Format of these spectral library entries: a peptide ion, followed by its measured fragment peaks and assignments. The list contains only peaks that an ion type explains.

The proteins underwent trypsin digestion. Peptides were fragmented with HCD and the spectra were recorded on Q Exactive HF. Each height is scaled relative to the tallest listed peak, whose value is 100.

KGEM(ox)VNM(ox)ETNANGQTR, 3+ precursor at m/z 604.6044
276.164  12 [y2] / 277.085  12 [int. EM(ox)] / 411.678  32 [b7++] / 461.246  70 [y4] / 526.721  13 [b9++]
561.265  34 [b5] / 575.291  100 [y5] / 646.328  48 [y6] / 658.294  11 [b6-NH3] / 675.313  18 [b6]
743.335  10 [y7-NH3] / 760.369  98 [y7] / 861.417  38 [y8] / 951.381  11 [b8]
Reliability: very strong, 99%

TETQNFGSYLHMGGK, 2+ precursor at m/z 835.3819
120.081  12 [immonium F] / 129.102  8 [y1-H2O] / 147.112  9 [y1] / 203.103  37 [a2] / 204.135  8 [y2]
230.113  47 [int. TQ] / 231.098  80 [b2] / 261.156  73 [y3] / 314.132  10 [b3-H2O] / 332.146  12 [b3]
344.156  11 [int. TQN] / 392.197  51 [y4] / 442.193  8 [b4-H2O] / 460.199  8 [b4] / 529.256  51 [y5]
557.222  9 [b5-NH3] / 574.249  8 [b5] / 642.343  14 [y6] / 720.336  27 [y13++] / 805.398  14 [y7]
826.388  8 [p-H2O++] / 892.441  14 [y8] / 949.454  100 [y9] / 1096.523  60 [y10] / 1210.571  60 [y11]
Reliability: very strong, 99%

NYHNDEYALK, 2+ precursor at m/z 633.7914
110.072  33 [immonium H] / 129.102  35 [y1-H2O] / 130.086  23 [y1-NH3] / 136.076  27 [immonium Y] / 147.113  53 [y1]
250.118  61 [a2] / 252.107  5 [int. HN] / 260.196  33 [y2] / 397.162  17 [b3-H2O] / 415.171  19 [b3]
494.295  8 [y4] / 495.237  100 [y8++] / 576.774  8 [y9++] / 623.339  7 [y5] / 624.789  7 [p-H2O++]
625.278  11 [p-NH3++] / 644.241  6 [b5] / 773.282  7 [b6] / 852.409  44 [y7] / 936.352  11 [b7]
989.471  38 [y8] / 1007.387  25 [b8]
Reliability: very strong, 99%

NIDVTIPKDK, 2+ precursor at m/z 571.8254
129.102  42 [y1-H2O] / 130.086  14 [y1-NH3] / 147.113  31 [y1] / 200.139  100 [a2] / 228.135  33 [b2]
343.161  20 [b3] / 442.232  4 [b4] / 469.280  5 [y4-H2O] / 487.287  62 [y4] / 600.369  5 [y5]
701.420  18 [y6] / 800.486  14 [y7] / 915.516  59 [y8]
Reliability: very strong, 99%

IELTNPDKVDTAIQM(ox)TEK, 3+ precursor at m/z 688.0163
129.102  23 [y1-H2O] / 147.113  14 [y1] / 215.139  85 [a2] / 216.099  7 [int. TN] / 243.133  100 [b2]
341.181  9 [int. PDK] / 356.217  9 [b3] / 652.295  31 [y5] / 737.361  7 [y13-H2O++] / 746.370  36 [y13++]
765.376  14 [y6] / 803.388  9 [y14++] / 836.421  8 [y7] / 853.912  8 [y15++] / 901.451  8 [y16-H2O++]
910.453  28 [y16++] / 937.476  12 [y8] / 974.972  7 [y17++] / 1052.502  9 [y9]
Reliability: very strong, 99%